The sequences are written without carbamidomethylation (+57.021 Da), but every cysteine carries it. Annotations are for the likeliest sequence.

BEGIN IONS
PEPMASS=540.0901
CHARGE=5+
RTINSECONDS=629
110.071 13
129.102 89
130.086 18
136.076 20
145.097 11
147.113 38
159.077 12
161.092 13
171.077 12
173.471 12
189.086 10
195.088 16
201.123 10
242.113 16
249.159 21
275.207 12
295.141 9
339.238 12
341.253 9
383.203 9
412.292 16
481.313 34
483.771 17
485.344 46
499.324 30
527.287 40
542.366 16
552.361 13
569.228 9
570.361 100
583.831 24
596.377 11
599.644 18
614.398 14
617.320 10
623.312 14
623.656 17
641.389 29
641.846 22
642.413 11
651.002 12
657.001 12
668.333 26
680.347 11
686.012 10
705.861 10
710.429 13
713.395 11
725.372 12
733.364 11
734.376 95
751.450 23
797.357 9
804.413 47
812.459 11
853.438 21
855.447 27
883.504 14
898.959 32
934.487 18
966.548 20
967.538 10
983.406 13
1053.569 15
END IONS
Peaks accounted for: 147.113 -> y1; 275.207 -> y2; 485.344 -> y4; 614.398 -> y5; 751.450 -> y6; 966.548 -> y8; 483.771 -> y8^2; 1053.569 -> y9; 527.287 -> y9^2; 583.831 -> y10^2; 705.861 -> y12^2; 734.376 -> y13^2; 855.447 -> y14^2; 898.959 -> y15^2; 599.644 -> y15^3; 934.487 -> y16^2; 623.312 -> y16^3; 657.001 -> y17^3; 686.012 -> y18^3; 733.364 -> y20^3; 341.253 -> b3; 412.292 -> b4; 499.324 -> b5; 570.361 -> b6; 641.389 -> b7; 129.102 -> y1-H2O; 130.086 -> y1-NH3; 596.377 -> y5-H2O; 725.372 -> y13-H2O^2; 481.313 -> b5-H2O; 552.361 -> b6-H2O; 710.429 -> b8-H2O; 812.459 -> b9-NH3; 883.504 -> b10-NH3; 542.366 -> a6; 159.077 -> AS internal; 161.092 -> ST-CO internal; 171.077 -> ST-H2O internal; 189.086 -> ST internal; 201.123 -> LS internal; 339.238 -> PLK internal; 110.071 -> imm. H
Ranking:
#1 KVLASAASTASK[GG]GEDLSSQHEPLKK: very high, 99%
Modified residues: a diglycine remnant of ubiquitin on K12
Chemical formula: C114H194N34O41
Calculated monoisotopic mass: 2695.4141 Da
Precursor mass error: +0.0 ppm
Explained intensity: 74%
Bond coverage: 19 of 24
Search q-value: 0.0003
Order not shown by the fragments: K1-L3, E14-D15, S18-Q19, P22-L23

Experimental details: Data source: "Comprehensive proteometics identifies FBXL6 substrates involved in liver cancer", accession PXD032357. The sample was obtained from Mus musculus. Proteins were cut into peptides with trypsin. Acquisition: HCD on Orbitrap Fusion.